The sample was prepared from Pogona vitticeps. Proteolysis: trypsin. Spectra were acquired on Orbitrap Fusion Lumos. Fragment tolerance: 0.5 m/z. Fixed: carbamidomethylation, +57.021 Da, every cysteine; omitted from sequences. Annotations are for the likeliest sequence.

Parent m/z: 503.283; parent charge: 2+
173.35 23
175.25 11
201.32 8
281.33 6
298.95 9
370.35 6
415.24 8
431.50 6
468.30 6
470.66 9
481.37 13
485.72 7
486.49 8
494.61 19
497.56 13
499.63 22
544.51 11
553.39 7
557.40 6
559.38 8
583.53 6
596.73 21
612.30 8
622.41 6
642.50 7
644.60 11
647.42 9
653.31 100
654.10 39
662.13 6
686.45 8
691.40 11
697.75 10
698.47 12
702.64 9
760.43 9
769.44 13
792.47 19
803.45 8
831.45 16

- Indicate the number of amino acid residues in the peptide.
  Peptide length = 9 residues.

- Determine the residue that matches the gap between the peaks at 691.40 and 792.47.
  Here the gap is 101.07, a match for threonine (T) with its residue mass of 101.05.

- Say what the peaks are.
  [(175.25, "y1"), (494.61, "prec-H2O^2"), (647.42, "b6"), (691.40, "y6"), (760.43, "b7"), (792.47, "y7"), (803.45, "a8"), (831.45, "b8")]

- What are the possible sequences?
  GRTFGQLAR, confident, 99%

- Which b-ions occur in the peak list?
  b6, b7 and b8.